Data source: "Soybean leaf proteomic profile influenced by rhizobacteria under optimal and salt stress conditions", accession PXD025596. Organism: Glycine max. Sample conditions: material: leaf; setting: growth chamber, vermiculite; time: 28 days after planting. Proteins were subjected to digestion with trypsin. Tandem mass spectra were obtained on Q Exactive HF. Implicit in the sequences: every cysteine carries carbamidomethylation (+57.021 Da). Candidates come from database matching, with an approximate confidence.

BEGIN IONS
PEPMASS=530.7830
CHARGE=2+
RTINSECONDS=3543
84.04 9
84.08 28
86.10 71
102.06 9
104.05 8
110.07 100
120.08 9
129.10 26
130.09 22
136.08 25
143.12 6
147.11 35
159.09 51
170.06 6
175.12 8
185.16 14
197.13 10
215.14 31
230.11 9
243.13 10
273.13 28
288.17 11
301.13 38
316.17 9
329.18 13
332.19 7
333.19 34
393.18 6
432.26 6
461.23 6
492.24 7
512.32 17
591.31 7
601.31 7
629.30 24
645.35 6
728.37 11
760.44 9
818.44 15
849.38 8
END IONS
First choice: HYTQVVWK (98%)
Molecular formula: C51H73N13O12
Calculated monoisotopic mass: 1059.5502 Da
Mass error: +1.2 ppm
Share of listed intensity explained: 66%
Bond coverage: 4 of 7
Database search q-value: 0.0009
Protein: Pathosis-related protein 1 (PR1-8, K7M9X3)
Residues: 123-130
Protein's organism: Glycine max
Measured neutral mass: 1059.551 Da
Order not shown by the fragments: H1-Y2, T3-V5
Fragment ions:
84.04  imm. Q-NH3
84.08  imm. K-NH3
110.07  imm. H
129.10  y1-H2O
130.09  y1-NH3
136.08  imm. Y
147.11  y1
159.09  imm. W
230.11  int. TQ
273.13  a2
301.13  b2
316.17  y2-NH3
329.18  int. TQV
333.19  y2
393.18  int. YTQ
432.26  y3
492.24  int. YTQV
601.31  a5
629.30  b5
728.37  b6
760.44  y6